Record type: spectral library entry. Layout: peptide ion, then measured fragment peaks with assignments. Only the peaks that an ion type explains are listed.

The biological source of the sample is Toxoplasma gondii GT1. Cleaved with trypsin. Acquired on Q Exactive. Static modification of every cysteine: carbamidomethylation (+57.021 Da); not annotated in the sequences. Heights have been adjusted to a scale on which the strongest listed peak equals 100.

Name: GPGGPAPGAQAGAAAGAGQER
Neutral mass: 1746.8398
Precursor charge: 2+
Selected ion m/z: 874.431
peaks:
127.087 = 6 = a2+; 155.082 = 5 = b2+;
169.098 = 2 = int PA; 175.119 = 7 = y1+;
212.103 = 6 = b3+; 226.118 = 5 = int GPA;
241.130 = 2 = a4+; 269.124 = 9 = b4+;
283.140 = 3 = int GGPA; 323.171 = 1 = int GPAP;
348.166 = 1 = b5-H2O+; 354.177 = 4 = int PGAQ;
366.177 = 6 = b5+; 380.194 = 5 = int PGGPA;
409.220 = 15 = a6+; 419.204 = 11 = b6-H2O+;
425.215 = 2 = int PGAQA; 437.215 = 50 = b6+;
489.242 = 5 = y4+; 534.267 = 2 = b7+;
560.281 = 3 = y5+; 573.279 = 2 = b8-H2O+;
579.293 = 1 = y13++; 591.290 = 3 = b8+;
617.299 = 12 = y6+; 644.318 = 4 = b9-H2O+;
647.811 = 2 = y15-NH3++; 656.324 = 37 = y15++;
662.329 = 5 = b9+; 688.338 = 11 = y7+;
691.840 = 2 = y16++; 740.369 = 9 = y17++;
759.374 = 12 = y8+; 768.876 = 3 = y18++;
772.378 = 2 = b10-H2O+; 790.390 = 3 = b10+;
797.387 = 2 = y19++; 830.405 = 5 = y9+;
843.402 = 2 = b11-H2O+; 845.907 = 5 = y20++;
861.424 = 3 = b11+; 865.423 = 3 = parent-H2O++;
865.923 = 5 = parent-NH3++; 887.433 = 22 = y10+;
958.473 = 24 = y11+; 989.492 = 2 = b13+;
1060.507 = 2 = b14+; 1068.504 = 1 = y12-H2O+;
1069.507 = 4 = y12-NH3+; 1086.525 = 15 = y12+;
1113.534 = 1 = b15-H2O+; 1131.549 = 2 = b15+;
1157.562 = 7 = y13+; 1214.582 = 9 = y14+;
1259.624 = 1 = b17+; 1293.616 = 1 = y15-H2O+;
1294.614 = 3 = y15-NH3+; 1311.642 = 100 = y15+;
1382.682 = 6 = y16+; 1479.721 = 5 = y17+;
1536.753 = 1 = y18+; 1593.775 = 6 = y19+
Estimated probability: 0.99

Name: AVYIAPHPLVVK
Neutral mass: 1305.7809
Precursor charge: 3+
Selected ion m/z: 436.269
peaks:
110.072 = 20 = H immonium; 129.102 = 30 = y1-H2O+;
130.086 = 14 = y1-NH3+; 136.076 = 82 = Y immonium;
141.102 = 5 = int AP-CO; 143.118 = 100 = a2+;
147.113 = 22 = y1+; 157.133 = 12 = int IA-CO;
169.097 = 4 = int AP; 171.113 = 21 = b2+;
173.128 = 5 = y3++; 185.128 = 5 = int IA;
207.124 = 5 = int PH-CO; 211.144 = 6 = int PL;
235.119 = 31 = int PH; 235.144 = 5 = int VY-CO;
246.181 = 9 = y2+; 249.160 = 67 = int YI-CO;
263.138 = 5 = int VY; 277.155 = 27 = int YI;
282.180 = 5 = int IAP; 306.157 = 8 = int APH;
310.212 = 12 = int PLV; 334.176 = 4 = b3+;
345.250 = 4 = y3+; 346.726 = 26 = y6++;
376.220 = 15 = int VYI; 395.253 = 26 = y7++;
409.279 = 7 = int PLVV; 430.771 = 14 = y8++;
445.255 = 6 = int PHPL; 447.270 = 5 = int HPLV;
458.331 = 3 = y4+; 544.323 = 12 = int PHPLV;
555.386 = 65 = y5+; 692.447 = 14 = y6+;
789.498 = 29 = y7+; 860.536 = 23 = y8+;
973.620 = 4 = y9+
Estimated probability: 0.99

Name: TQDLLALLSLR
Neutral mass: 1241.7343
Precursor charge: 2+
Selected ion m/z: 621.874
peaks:
86.097 = 100 = L/I immonium; 101.071 = 5 = Q immonium;
112.087 = 3 = R-NH3 immonium; 157.132 = 3 = int LA-CO;
173.128 = 7 = int LS-CO; 175.119 = 21 = y1+;
183.112 = 4 = int LS-H2O; 185.128 = 5 = int LA;
199.180 = 3 = int LL-CO; 201.123 = 12 = int LS;
202.118 = 4 = a2+; 212.102 = 9 = b2-H2O+;
213.086 = 3 = b2-NH3+; 227.175 = 3 = int LL;
229.117 = 7 = int DL; 230.113 = 35 = b2+;
244.092 = 6 = int QD; 288.201 = 4 = y2+;
296.195 = 8 = int LLS-H2O; 298.212 = 4 = int LLA;
314.205 = 3 = int LLS; 328.112 = 7 = b3-NH3+;
342.202 = 4 = int DLL; 345.140 = 47 = b3+;
357.176 = 5 = int QDL; 358.207 = 4 = y3-NH3+;
375.238 = 12 = y3+; 430.231 = 5 = a4+;
458.223 = 8 = b4+; 471.296 = 3 = y4-NH3+;
488.321 = 16 = y4+; 562.346 = 4 = y10-H2O++;
601.403 = 28 = y5+; 672.439 = 67 = y6+;
785.522 = 60 = y7+; 898.607 = 27 = y8+;
1013.635 = 73 = y9+; 1124.664 = 4 = y10-NH3+
Estimated probability: 0.99

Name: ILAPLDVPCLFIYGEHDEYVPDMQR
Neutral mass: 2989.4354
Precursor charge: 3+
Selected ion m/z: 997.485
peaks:
211.144 = 13 = int PL; 227.175 = 42 = b2+;
258.089 = 10 = int PC; 282.180 = 5 = int LAP;
298.211 = 7 = b3+; 326.170 = 81 = int PLD;
371.173 = 17 = int PCL; 425.239 = 29 = int PLDV;
434.217 = 31 = y3+; 518.242 = 18 = int PCLF;
631.326 = 13 = int PCLFI; 645.277 = 8 = y10++;
646.296 = 68 = y5+; 745.365 = 13 = y6+;
801.473 = 7 = b8-H2O+; 819.842 = 5 = y13++;
820.350 = 6 = y13++ isotope; 876.385 = 6 = y14++;
908.427 = 12 = y7+; 949.923 = 12 = y15++;
1006.470 = 6 = y16++; 1037.468 = 17 = y8+;
1126.507 = 6 = y18-NH3++; 1135.009 = 100 = y18++;
1152.498 = 13 = y9+; 1184.549 = 13 = y19++;
1233.544 = 6 = y20-NH3++; 1242.061 = 12 = y20++;
1289.562 = 19 = y10+; 1298.582 = 4 = y21++;
1299.090 = 8 = y21++ isotope; 1347.116 = 9 = y22++;
1382.631 = 5 = y23++; 1418.599 = 7 = y11+;
1475.617 = 30 = y12+; 1638.677 = 33 = y13+;
1751.773 = 14 = y14+; 2268.982 = 8 = y18+
Estimated probability: 0.99